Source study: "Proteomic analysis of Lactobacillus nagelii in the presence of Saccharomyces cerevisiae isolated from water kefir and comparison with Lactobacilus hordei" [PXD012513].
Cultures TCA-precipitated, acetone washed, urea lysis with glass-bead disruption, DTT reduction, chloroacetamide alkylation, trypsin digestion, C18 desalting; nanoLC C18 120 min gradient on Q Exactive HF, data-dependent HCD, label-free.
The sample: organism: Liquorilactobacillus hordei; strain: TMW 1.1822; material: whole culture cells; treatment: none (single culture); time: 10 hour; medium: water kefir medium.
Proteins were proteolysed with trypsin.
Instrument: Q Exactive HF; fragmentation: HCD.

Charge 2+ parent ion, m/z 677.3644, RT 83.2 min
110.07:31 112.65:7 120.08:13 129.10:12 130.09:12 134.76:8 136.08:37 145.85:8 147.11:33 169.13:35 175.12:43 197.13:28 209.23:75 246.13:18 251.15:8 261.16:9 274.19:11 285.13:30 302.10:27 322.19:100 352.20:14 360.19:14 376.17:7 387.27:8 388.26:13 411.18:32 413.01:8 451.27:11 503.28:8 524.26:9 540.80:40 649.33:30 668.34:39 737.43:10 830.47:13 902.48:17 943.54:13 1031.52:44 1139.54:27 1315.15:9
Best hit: C[+57.0215]LHLVDLDGALK
Estimated confidence: firm, 99%
Alternative assignments: none in contention
PTMs: carbamidomethylation on C1
Precursor mass error: +1.5 ppm
Backbone bonds with an ion: 6 of 11
From protein: 1-(5-phosphoribosyl)-5-[(5-phosphoribosylamino)methylideneamino] imidazole-4-carboxamide isomerase (hisA, A0A3S6QQ65)
Residues: 45-56
Organism: Liquorilactobacillus hordei
Observed mass: 1352.714 Da
Order taken from the database: C1-L2, V5-L7, G9-L11
Peak assignments: 147.11 [y1], 388.26 [y4], 503.28 [y5], 943.54 [y9], 540.80 [y10^2], 411.18 [b3], 524.26 [b4], 129.10 [y1-H2O], 130.09 [y1-NH3], 246.13 [a2], 110.07 [imm. H]